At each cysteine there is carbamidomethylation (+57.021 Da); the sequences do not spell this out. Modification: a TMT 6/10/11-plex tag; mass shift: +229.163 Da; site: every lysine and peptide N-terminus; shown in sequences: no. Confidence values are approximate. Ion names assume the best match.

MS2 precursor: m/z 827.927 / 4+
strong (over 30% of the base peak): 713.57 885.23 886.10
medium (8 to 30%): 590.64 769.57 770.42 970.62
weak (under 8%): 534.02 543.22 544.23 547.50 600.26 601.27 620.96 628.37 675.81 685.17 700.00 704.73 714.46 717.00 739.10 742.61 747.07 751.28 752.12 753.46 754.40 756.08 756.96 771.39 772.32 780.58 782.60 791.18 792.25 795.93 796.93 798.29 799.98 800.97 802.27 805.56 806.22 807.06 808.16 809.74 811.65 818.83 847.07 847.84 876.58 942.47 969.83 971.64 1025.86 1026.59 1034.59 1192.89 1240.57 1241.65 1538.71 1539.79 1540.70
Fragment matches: nothing assigned
Possible identities: unidentified

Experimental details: The material is from Mus musculus. Enzymatic digestion was performed using trypsin. These are CID spectra acquired on Orbitrap Fusion Lumos. Low-resolution MS/MS; allow 0.5 m/z on fragment masses.